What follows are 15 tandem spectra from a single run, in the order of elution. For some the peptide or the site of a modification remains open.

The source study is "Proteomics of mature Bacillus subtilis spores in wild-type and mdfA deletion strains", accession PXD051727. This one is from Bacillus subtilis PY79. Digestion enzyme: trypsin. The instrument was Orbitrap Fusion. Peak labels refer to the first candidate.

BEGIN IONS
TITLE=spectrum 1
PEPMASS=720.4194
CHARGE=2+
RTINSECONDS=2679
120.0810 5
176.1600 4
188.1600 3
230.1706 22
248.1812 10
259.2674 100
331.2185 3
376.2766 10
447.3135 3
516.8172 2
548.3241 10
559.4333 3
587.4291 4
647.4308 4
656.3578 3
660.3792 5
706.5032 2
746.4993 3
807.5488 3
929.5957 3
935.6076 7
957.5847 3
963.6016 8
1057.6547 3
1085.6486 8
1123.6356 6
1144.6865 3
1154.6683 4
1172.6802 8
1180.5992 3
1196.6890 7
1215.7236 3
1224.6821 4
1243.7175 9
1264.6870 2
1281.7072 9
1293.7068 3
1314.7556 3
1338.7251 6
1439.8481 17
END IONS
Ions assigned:
m/z 376.2766: y1 +K(+229.16)
m/z 331.2185: b1 +(+229.16)-T
m/z 660.3792: b4 +LTD
m/z 120.0810: immonium F
m/z 230.1706: tag ion
ID: (+229.16)-TLTDQQFK(+229.16) with an M+1 precursor (0.45) / (+229.16)-ETSLQGFAK(+229.16) with an M+1 precursor (0.10)
Neutral mass: 1438.824 Da (M+1 peak)

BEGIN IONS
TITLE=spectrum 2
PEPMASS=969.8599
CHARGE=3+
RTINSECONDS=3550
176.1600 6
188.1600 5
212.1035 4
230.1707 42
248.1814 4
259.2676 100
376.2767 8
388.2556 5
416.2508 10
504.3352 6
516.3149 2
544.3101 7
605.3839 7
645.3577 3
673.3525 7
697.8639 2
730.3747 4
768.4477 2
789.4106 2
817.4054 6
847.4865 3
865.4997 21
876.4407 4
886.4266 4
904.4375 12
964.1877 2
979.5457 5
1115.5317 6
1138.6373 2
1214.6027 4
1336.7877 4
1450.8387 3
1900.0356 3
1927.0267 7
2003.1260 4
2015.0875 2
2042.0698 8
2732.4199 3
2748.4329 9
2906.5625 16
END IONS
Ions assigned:
m/z 376.2767: y1 +K(+229.16)
m/z 504.3352: y2 +Q
m/z 605.3839: y3 +T
m/z 768.4477: y4 +Y
m/z 865.4997: y5 +P
m/z 979.5457: y6 +N
m/z 1450.8387: y8 +NK(+229.16)
m/z 2003.1260: y13
m/z 416.2508: b1 +(+229.16)-W
m/z 544.3101: b2 +Q
m/z 673.3525: b3 +E
m/z 730.3747: b4 +G
m/z 817.4054: b5 +S
m/z 904.4375: b6 +S
m/z 1115.5317: b8 +PN
m/z 1214.6027: b9 +V
m/z 2042.0698: b14
m/z 847.4865: y5-H2O
m/z 886.4266: b6-H2O
m/z 388.2556: a1
m/z 516.3149: a2
m/z 645.3577: a3
m/z 789.4106: a5
m/z 876.4407: a6
m/z 2906.5625: p
m/z 230.1707: tag ion
ID: (+229.16)-WQEGSSPNVLENK(+229.16)NPYTQK(+229.16) with an M+1 precursor (0.90)
Neutral mass: 2906.558 Da (M+1 peak)

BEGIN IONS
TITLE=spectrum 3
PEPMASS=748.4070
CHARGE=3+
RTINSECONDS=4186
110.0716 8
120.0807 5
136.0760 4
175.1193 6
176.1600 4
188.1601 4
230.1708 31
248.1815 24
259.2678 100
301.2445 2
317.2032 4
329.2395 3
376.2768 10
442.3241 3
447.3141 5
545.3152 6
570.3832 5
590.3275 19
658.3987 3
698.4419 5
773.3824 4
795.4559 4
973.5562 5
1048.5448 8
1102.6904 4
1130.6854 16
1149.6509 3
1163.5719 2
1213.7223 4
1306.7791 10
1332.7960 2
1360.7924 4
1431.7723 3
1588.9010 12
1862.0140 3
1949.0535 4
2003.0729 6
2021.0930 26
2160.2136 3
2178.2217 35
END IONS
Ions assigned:
m/z 175.1193: y1 +R
m/z 590.3275: y6
m/z 317.2032: b1 +(+229.16)-S
m/z 545.3152: b3 +VE
m/z 658.3987: b4 +I
m/z 1130.6854: b6 +K(+229.16)D
m/z 1048.5448: y10-CH4SO
m/z 1163.5719: y11-CH4SO
m/z 1213.7223: b7-CH4SO
m/z 1360.7924: b8-CH4SO
m/z 1588.9010: b10-CH4SO
m/z 1102.6904: a6
m/z 120.0807: immonium F
m/z 230.1708: tag ion
ID: (+229.16)-SVEIK(+229.16)DM(+15.99)FIDIGASSR with an M+1 precursor (0.80)
Neutral mass: 2242.199 Da (M+1 peak)

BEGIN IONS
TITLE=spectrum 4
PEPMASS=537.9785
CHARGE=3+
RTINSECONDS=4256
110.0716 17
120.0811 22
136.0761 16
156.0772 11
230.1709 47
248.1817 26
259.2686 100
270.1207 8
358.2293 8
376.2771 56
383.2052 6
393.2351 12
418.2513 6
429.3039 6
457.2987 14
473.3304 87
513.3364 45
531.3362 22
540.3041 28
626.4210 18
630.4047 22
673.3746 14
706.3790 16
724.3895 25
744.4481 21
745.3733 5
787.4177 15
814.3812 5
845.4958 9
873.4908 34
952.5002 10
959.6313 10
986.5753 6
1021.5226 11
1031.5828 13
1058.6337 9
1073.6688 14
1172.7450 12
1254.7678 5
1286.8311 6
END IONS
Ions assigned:
m/z 376.2771: y1 +K(+229.16)
m/z 473.3304: y2 +P
m/z 393.2351: b1 +(+229.16)-Y
m/z 540.3041: b2 +F
m/z 724.3895: b4 +PS
m/z 952.5002: b6 +ID
m/z 706.3790: b4-H2O
m/z 1021.5226: b7-H2O
m/z 120.0811: immonium F
m/z 136.0761: immonium Y
m/z 230.1709: tag ion
ID: (+229.16)-YFPSIDSVPK(+229.16) with an M+1 precursor (0.99)
Neutral mass: 1610.914 Da (M+1 peak)

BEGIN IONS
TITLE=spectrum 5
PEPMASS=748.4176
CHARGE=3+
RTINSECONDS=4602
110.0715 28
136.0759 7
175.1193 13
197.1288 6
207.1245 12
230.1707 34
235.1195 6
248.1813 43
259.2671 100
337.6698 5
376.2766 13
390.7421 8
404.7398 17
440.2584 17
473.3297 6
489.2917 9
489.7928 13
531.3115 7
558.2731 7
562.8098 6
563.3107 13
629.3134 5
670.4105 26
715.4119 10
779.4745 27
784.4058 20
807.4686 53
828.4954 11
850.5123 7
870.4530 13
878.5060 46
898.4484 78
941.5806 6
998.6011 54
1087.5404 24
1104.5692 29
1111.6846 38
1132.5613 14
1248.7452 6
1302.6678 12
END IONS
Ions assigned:
m/z 175.1193: y1 +R
m/z 715.4119: y6
m/z 828.4954: y7 +L
m/z 941.5806: y8 +L
m/z 998.6011: y9 +G
m/z 1111.6846: y10 +L
m/z 1248.7452: y11 +H
m/z 784.4058: b6
m/z 898.4484: b7 +N
m/z 1132.5613: b9 +PH
m/z 1302.6678: b11 +LG
m/z 558.2731: b9-NH3^2+
m/z 870.4530: a7
m/z 1104.5692: a9
m/z 110.0715: immonium H
m/z 230.1707: tag ion
ID: (+229.16)-EIAGS(-18.01)DNPHLGLLNVVVER (0.50) / (+229.16)-E(-18.01)IAGSDNPHLGLLNVVVER (0.25) / (+229.16)-EIAGSD(-18.01)NPHLGLLNVVVER (0.10)
Neutral mass: 2242.231 Da

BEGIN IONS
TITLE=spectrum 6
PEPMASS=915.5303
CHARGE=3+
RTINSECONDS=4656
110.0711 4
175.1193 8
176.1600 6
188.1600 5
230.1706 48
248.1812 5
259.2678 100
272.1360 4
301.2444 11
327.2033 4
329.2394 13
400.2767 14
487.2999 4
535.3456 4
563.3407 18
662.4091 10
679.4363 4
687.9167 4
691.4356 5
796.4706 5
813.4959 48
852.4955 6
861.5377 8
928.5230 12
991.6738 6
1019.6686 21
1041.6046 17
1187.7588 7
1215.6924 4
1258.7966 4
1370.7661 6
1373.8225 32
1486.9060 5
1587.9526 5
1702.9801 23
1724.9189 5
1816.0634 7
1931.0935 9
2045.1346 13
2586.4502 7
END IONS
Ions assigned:
m/z 175.1193: y1 +R
m/z 487.2999: y4 +VVN
m/z 813.4959: y7 +NVI
m/z 928.5230: y8 +N(+0.98)
m/z 1041.6046: y9 +L
m/z 1370.7661: y12 +LTD
m/z 1724.9189: y16
m/z 329.2394: b1 +(+229.16)-V
m/z 400.2767: b2 +A
m/z 563.3407: b3 +Y
m/z 662.4091: b4 +V
m/z 1019.6686: b5 +K(+229.16)
m/z 1187.7588: b7 +PA
m/z 1258.7966: b8 +A
m/z 1373.8225: b9 +D
m/z 1486.9060: b10 +L
m/z 1587.9526: b11 +T
m/z 1702.9801: b12 +D
m/z 1816.0634: b13 +L
m/z 1931.0935: b14 +N(+0.98)
m/z 2045.1346: b15 +N
m/z 272.1360: y2-NH3
m/z 796.4706: y7-NH3
m/z 301.2444: a1
m/z 535.3456: a3
m/z 991.6738: a5
m/z 327.2033: int. NVI
m/z 691.4356: int. AYVK(+229.16)
m/z 230.1706: tag ion
ID: (+229.16)-VAYVK(+229.16)PAADLTDLN(+0.98)NVIVVNR with an M+1 precursor (0.90)
Neutral mass: 2743.569 Da (M+1 peak)

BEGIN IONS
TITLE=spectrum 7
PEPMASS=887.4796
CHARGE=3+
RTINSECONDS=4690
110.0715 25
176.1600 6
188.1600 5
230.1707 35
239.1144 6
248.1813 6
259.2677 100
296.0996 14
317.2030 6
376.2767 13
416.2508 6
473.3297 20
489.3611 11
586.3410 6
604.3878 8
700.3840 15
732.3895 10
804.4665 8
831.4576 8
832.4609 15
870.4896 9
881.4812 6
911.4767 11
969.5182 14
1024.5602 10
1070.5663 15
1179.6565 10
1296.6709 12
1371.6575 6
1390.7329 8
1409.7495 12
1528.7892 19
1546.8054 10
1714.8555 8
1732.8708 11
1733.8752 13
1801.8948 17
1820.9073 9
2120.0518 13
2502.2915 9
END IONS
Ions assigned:
m/z 376.2767: y1 +K(+229.16)
m/z 489.3611: y2 +L
m/z 604.3878: y3 +D
m/z 870.4896: y5 +HE
m/z 416.2508: b1 +(+229.16)-W
m/z 1179.6565: b6
m/z 1528.7892: b9 +YAD
m/z 110.0715: immonium H
m/z 230.1707: tag ion
ID: (+229.16)-WYAGK(+229.16)DYADFLHEDLK(+229.16) with an M+2 precursor (0.90)
Neutral mass: 2659.417 Da (M+2 peak)

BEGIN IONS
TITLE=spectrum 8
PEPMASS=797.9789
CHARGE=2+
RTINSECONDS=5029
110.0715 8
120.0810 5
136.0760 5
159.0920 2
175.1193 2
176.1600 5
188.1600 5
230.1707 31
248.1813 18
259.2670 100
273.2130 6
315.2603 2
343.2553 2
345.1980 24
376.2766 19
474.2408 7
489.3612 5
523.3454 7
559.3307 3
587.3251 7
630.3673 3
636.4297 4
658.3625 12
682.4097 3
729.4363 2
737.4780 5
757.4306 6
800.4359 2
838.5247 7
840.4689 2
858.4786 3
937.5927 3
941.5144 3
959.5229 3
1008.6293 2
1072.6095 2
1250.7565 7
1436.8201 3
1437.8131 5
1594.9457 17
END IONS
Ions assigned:
m/z 376.2766: y1 +K(+229.16)
m/z 523.3454: y2 +F
m/z 636.4297: y3 +L
m/z 737.4780: y4 +T
m/z 838.5247: y5 +T
m/z 937.5927: y6 +V
m/z 1008.6293: y7 +A
m/z 1250.7565: y9 +EL
m/z 345.1980: b1 +(+229.16)-N(+0.98)
m/z 474.2408: b2 +E
m/z 587.3251: b3 +L
m/z 658.3625: b4 +A
m/z 757.4306: b5 +V
m/z 858.4786: b6 +T
m/z 959.5229: b7 +T
m/z 1072.6095: b8 +L
m/z 840.4689: b6-H2O
m/z 941.5144: b7-H2O
m/z 559.3307: a3
m/z 630.3673: a4
m/z 729.4363: a5
m/z 1594.9457: p
m/z 120.0810: immonium F
m/z 230.1707: tag ion
ID: (+229.16)-N(+0.98)ELAVTTLFK(+229.16) (0.99)
Neutral mass: 1593.943 Da

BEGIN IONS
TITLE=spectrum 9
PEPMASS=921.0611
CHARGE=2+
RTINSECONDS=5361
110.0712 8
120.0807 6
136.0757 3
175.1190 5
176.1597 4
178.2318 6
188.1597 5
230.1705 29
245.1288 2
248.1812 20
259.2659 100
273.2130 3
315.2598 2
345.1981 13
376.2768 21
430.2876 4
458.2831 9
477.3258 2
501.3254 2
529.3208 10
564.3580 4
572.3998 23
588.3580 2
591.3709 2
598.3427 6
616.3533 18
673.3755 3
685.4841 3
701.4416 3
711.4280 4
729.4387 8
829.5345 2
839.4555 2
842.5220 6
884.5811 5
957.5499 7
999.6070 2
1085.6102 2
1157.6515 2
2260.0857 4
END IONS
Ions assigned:
m/z 376.2768: y1 +K(+229.16)
m/z 572.3998: y3 +PV
m/z 685.4841: y4 +L
m/z 884.5811: y7 +AGA
m/z 999.6070: y8 +N(+0.98)
m/z 345.1981: b1 +(+229.16)-D
m/z 458.2831: b2 +L
m/z 529.3208: b3 +A
m/z 616.3533: b4 +S
m/z 729.4387: b5 +I
m/z 842.5220: b6 +L
m/z 957.5499: b7 +N(+0.98)
m/z 1085.6102: b9 +AG
m/z 598.3427: b4-H2O
m/z 711.4280: b5-H2O
m/z 430.2876: a2
m/z 501.3254: a3
m/z 588.3580: a4
m/z 701.4416: a5
m/z 230.1705: tag ion
ID: (+229.16)-DLASILN(+0.98)AGALPVK(+229.16) (0.99)
Neutral mass: 1840.108 Da

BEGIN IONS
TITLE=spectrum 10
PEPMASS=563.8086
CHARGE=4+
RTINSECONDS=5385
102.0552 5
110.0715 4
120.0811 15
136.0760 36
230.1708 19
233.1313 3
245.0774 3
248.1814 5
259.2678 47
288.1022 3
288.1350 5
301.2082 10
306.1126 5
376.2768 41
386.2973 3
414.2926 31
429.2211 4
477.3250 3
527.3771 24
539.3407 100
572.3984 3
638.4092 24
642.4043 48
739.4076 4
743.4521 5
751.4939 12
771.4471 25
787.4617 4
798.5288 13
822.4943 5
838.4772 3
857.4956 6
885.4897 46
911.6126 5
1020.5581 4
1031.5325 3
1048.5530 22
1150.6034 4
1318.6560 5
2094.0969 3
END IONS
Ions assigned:
m/z 376.2768: y1 +K(+229.16)
m/z 539.3407: y2 +Y
m/z 638.4092: y3 +V
m/z 751.4939: y4 +L
m/z 301.2082: b1 +(+229.16)-A
m/z 414.2926: b2 +L
m/z 527.3771: b3 +L
m/z 642.4043: b4 +D
m/z 771.4471: b5 +E
m/z 885.4897: b6 +N
m/z 1048.5530: b7 +Y
m/z 1031.5325: b7-NH3
m/z 386.2973: a2
m/z 743.4521: a5
m/z 857.4956: a6
m/z 1020.5581: a7
m/z 245.0774: int. DE
m/z 288.1022: int. GTM(+15.99)-H2O
m/z 306.1126: int. GTM(+15.99)
m/z 102.0552: immonium E
m/z 120.0811: immonium F
m/z 136.0760: immonium Y
m/z 230.1708: tag ion
ID: (+229.16)-ALLDENYFGTM(+15.99)LVYK(+229.16) with an M+1 precursor (0.99)
Neutral mass: 2251.205 Da (M+1 peak)

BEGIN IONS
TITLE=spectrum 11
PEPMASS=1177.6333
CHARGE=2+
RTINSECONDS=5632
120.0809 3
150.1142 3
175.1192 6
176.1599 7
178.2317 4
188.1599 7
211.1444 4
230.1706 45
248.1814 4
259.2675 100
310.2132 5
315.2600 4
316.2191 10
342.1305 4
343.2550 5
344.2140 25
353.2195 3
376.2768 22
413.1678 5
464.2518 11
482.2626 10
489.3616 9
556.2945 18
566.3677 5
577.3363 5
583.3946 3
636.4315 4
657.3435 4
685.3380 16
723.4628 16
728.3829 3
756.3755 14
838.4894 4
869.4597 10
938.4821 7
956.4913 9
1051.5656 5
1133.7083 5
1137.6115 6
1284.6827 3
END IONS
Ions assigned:
m/z 376.2768: y1 +K(+229.16)
m/z 489.3616: y2 +L
m/z 636.4315: y3 +F
m/z 723.4628: y4 +S
m/z 838.4894: y5 +D
m/z 1137.6115: y8 +GNQ
m/z 1284.6827: y9 +F
m/z 344.2140: b1 +(+229.16)-N
m/z 556.2945: b3 +PD
m/z 685.3380: b4 +E
m/z 756.3755: b5 +A
m/z 869.4597: b6 +L
m/z 956.4913: b7 +S
m/z 938.4821: b7-H2O
m/z 1051.5656: b8-H2O
m/z 316.2191: a1
m/z 657.3435: a4
m/z 728.3829: a5
m/z 342.1305: int. PDE
m/z 413.1678: int. PDEA
m/z 120.0809: immonium F
m/z 230.1706: tag ion
ID: (+229.16)-NPDEALSLFGNQDSFLK(+229.16) with an M+1 precursor (0.99)
Neutral mass: 2353.252 Da (M+1 peak)

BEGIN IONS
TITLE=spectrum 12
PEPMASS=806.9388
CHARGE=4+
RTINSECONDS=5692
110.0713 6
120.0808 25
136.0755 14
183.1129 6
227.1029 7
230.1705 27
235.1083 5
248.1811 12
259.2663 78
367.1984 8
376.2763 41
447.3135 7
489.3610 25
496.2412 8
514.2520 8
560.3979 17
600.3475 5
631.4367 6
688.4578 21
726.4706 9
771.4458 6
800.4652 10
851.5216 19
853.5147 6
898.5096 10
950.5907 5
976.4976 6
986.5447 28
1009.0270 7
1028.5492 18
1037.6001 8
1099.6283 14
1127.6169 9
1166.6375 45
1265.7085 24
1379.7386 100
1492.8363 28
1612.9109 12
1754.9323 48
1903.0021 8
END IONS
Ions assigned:
m/z 376.2763: y1 +K(+229.16)
m/z 489.3610: y2 +I
m/z 560.3979: y3 +A
m/z 631.4367: y4 +A
m/z 688.4578: y5 +G
m/z 851.5216: y6 +Y
m/z 950.5907: y7 +V
m/z 1037.6001: b7
m/z 1166.6375: b8 +E
m/z 1265.7085: b9 +V
m/z 1492.8363: b11 +NL
m/z 1754.9323: b13 +FD
m/z 227.1029: int. PE
m/z 120.0808: immonium F
m/z 136.0755: immonium Y
m/z 230.1705: tag ion
ID: (+229.16)-RPEQPSIEVNLFDFNQEVYGAAIK(+229.16) with an M+2 precursor (0.75) / (+229.16)-RPEQPSIEVNLFDFDQEVYGAAIK(+229.16) with an M+1 precursor (0.15) / (+229.16)-RPEQPSIEVNLFDFN(+0.98)QEVYGAAIK(+229.16) with an M+1 precursor (0.05)
Neutral mass: 3223.726 Da (M+2 peak)

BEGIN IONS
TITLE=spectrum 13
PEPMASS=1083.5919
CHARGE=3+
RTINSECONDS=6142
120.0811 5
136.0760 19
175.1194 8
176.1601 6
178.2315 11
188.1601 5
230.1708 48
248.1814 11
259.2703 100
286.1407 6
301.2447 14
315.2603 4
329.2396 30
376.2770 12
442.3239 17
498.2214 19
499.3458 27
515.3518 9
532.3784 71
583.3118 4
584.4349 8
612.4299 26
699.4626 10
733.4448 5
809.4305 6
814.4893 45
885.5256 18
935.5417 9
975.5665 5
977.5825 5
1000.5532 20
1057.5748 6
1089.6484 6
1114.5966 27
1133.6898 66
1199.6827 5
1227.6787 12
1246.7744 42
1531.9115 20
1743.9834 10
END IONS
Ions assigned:
m/z 175.1194: y1 +R
m/z 532.3784: y2 +K(+229.16)
m/z 1133.6898: y7
m/z 1246.7744: y8 +I
m/z 1531.9115: y11 +GLD
m/z 1743.9834: y13 +PD
m/z 329.2396: b1 +(+229.16)-V
m/z 442.3239: b2 +I
m/z 499.3458: b3 +G
m/z 612.4299: b4 +I
m/z 699.4626: b5 +S
m/z 814.4893: b6 +D
m/z 885.5256: b7 +A
m/z 1000.5532: b8 +N(+0.98)
m/z 1057.5748: b9 +G
m/z 1114.5966: b10 +G
m/z 1227.6787: b11 +L
m/z 515.3518: y2-NH3
m/z 301.2447: a1
m/z 584.4349: a4
m/z 1199.6827: a11
m/z 286.1407: int. DGL
m/z 498.2214: int. PDGLD
m/z 136.0760: immonium Y
m/z 230.1708: tag ion
ID: (+229.16)-VIGISDAN(+0.98)GGLYNPDGLDIPYLLDK(+229.16)R with an M+1 precursor (0.85)
Neutral mass: 3247.754 Da (M+1 peak)

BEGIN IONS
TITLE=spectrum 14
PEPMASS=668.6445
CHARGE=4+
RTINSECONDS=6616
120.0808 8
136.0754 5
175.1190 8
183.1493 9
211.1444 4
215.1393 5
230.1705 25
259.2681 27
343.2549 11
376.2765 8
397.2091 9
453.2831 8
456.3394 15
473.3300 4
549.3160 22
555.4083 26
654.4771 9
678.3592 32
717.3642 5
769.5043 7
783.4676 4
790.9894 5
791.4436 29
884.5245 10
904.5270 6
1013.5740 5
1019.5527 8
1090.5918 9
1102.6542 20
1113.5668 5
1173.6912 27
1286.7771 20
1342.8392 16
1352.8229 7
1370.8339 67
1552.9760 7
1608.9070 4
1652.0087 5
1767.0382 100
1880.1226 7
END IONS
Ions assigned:
m/z 175.1190: y1 +R
m/z 549.3160: y4 +FNL
m/z 678.3592: y5 +E
m/z 791.4436: y6 +L
m/z 904.5270: y7 +I
m/z 1019.5527: y8 +D
m/z 1090.5918: y9 +A
m/z 343.2549: b1 +(+229.16)-I
m/z 456.3394: b2 +L
m/z 555.4083: b3 +V
m/z 654.4771: b4 +V
m/z 769.5043: b5 +D
m/z 884.5245: b6 +D
m/z 1013.5740: b7 +E
m/z 1370.8339: b8 +K(+229.16)
m/z 790.9894: b10^2+ +PI
m/z 1652.0087: b11 +A
m/z 1767.0382: b12 +D
m/z 1880.1226: b13 +I
m/z 1352.8229: b8-H2O
m/z 1342.8392: a8
m/z 183.1493: int. PI-CO
m/z 211.1444: int. PI
m/z 397.2091: int. PIAD
m/z 717.3642: int. DDEK(+229.16)
m/z 120.0808: immonium F
m/z 230.1705: tag ion
ID: (+229.16)-ILVVDDEK(+229.16)PIADILEFNLR with an M+1 precursor (0.99)
Neutral mass: 2670.549 Da (M+1 peak)

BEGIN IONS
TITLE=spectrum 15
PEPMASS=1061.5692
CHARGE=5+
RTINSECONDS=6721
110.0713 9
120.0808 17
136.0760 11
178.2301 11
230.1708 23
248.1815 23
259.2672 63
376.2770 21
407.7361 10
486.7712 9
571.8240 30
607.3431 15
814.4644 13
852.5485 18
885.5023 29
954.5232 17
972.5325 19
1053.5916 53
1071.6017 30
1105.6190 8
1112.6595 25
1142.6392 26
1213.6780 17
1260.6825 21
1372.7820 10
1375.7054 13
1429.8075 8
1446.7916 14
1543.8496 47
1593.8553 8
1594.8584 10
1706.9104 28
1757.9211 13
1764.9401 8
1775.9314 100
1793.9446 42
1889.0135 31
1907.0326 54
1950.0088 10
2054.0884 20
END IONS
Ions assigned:
m/z 1260.6825: y8
m/z 1375.7054: y9 +N(+0.98)
m/z 1764.9401: y12 +YLL
m/z 852.5485: b3 +(+229.16)-K(+229.16)HQ
m/z 1112.6595: b5 +PY
m/z 1372.7820: b7 +PY
m/z 1429.8075: b8 +G
m/z 1543.8496: b9 +N
m/z 1706.9104: b10 +Y
m/z 1793.9446: b11 +S
m/z 1907.0326: b12 +I
m/z 2054.0884: b13 +F
m/z 1775.9314: b11-H2O
m/z 1889.0135: b12-H2O
m/z 110.0713: immonium H
m/z 120.0808: immonium F
m/z 136.0760: immonium Y
m/z 230.1708: tag ion
ID: (+229.16)-K(+229.16)HQPYPYGNYSIFVAEVASTTNEALLGEYLLN(+0.98)NLEDEK(+229.16)QR with an M+1 precursor (0.75) / (+229.16)-K(+229.16)HQPYPYGNYSIFVAEVASTTNEALLGEYLLNNLEDEK(+229.16)QR with an M+2 precursor (0.10)
Neutral mass: 5302.810 Da (M+1 peak)